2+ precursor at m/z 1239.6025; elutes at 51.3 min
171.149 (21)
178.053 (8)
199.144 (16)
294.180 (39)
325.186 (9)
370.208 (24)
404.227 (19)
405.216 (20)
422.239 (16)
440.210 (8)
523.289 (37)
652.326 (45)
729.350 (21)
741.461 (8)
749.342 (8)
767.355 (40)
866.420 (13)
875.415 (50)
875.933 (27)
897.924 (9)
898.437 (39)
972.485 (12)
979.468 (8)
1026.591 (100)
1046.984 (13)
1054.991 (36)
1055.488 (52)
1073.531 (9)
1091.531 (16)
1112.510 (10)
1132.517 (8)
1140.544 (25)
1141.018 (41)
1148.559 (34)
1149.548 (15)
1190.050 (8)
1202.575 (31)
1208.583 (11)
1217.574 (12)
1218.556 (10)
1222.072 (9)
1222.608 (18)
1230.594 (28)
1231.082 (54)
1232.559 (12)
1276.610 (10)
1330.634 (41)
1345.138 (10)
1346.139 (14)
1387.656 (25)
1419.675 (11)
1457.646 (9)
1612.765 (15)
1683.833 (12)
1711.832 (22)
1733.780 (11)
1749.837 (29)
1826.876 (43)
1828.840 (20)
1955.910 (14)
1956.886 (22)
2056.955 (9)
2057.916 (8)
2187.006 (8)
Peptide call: VVGNPFDSRTEQGPQVDETQFK
ID confidence: confident
Also possible: n/a
Modifications: none
Molecular formula: C107H164N30O38
Calculated monoisotopic mass: 2477.1823 Da
Mass error: +3.3 ppm
Matched intensity: 64%
Protein's organism: Rattus norvegicus
Precursor neutral mass: 2477.190 Da
Order taken from the database: G3-N4, P5-D7, S8-R9, P14-Q15, F21-K22
Assigned peaks:
  171.149 a2
  199.144 b2
  294.180 y2
  325.186 int PQV
  370.208 b4
  404.227 y3-H2O
  405.216 y3-NH3
  422.239 y3
  440.210 int PQVD
  523.289 y4
  652.326 y5
  729.350 b7
  749.342 y6-H2O
  767.355 y6
  866.420 y7
  875.415 y15++
  972.485 b9
  1054.991 y18++
  1055.488 y18++ isotope
  1073.531 b10
  1091.531 y9
  1148.559 y10
  1190.050 y21++
  1202.575 b11
  1230.594 parent-H2O++
  1231.082 parent-NH3++
  1276.610 y11
  1330.634 b12
  1387.656 b13
  1612.765 b15
  1683.833 a16
  1711.832 b16
  1749.837 y15
  1826.876 b17
  1955.910 b18
  2056.955 b19

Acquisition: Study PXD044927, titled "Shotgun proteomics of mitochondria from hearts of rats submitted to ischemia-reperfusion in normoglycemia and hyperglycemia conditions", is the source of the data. The specimen is from Rattus norvegicus. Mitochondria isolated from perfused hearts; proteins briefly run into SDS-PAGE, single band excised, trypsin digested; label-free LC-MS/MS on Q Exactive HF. Recorded for this sample: material: cardiac mitochondria; treatment: ex vivo ischemia-reperfusion; medium: hyperglycemic Krebs-Henseleit buffer. The digesting enzyme was trypsin. Acquisition was done on Q Exactive HF.